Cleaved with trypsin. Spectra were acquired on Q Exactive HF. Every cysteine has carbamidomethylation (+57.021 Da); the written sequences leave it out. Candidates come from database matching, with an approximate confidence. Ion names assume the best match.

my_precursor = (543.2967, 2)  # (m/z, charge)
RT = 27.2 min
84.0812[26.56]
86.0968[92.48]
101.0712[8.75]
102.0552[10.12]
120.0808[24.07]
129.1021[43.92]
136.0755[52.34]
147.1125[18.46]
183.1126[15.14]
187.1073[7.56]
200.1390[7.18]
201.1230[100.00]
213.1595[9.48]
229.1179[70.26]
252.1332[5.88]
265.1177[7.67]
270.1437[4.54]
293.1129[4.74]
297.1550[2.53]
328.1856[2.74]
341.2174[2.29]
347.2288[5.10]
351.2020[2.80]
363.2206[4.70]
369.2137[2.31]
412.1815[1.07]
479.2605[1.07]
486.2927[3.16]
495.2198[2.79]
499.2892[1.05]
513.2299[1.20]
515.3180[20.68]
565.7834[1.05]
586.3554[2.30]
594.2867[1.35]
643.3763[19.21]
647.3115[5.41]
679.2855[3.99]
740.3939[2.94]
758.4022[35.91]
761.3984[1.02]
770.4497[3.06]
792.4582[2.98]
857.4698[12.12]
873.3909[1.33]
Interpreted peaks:
m/z 84.0812: imm(K-17)
m/z 86.0968: imm(L/I)
m/z 129.1021: y(1)-18
m/z 147.1125: y(1)
m/z 201.1230: a(2)
m/z 213.1595: int LV
m/z 229.1179: b(2)
m/z 252.1332: int PAT-18
m/z 270.1437: int PAT
m/z 297.1550: int GAPA
m/z 328.1856: b(3)
m/z 347.2288: y(3)
m/z 369.2137: int PATV
m/z 515.3180: y(5)
m/z 586.3554: y(6)
m/z 643.3763: y(7)
m/z 740.3939: y(8)-18
m/z 758.4022: y(8)
m/z 857.4698: y(9)
Matches:
1) DLVDGAPATVK [firm]
PTMs: none | Formula: C47H80N12O17 | Theoretical neutral mass: 1084.5764 Da | Precursor error: +2.2 ppm | Bonds covered: 7 of 10 | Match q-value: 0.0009 | Neutral mass: 1084.579 Da | Residues whose order the peaks leave open: D1-L2, P7-A8, T9-V10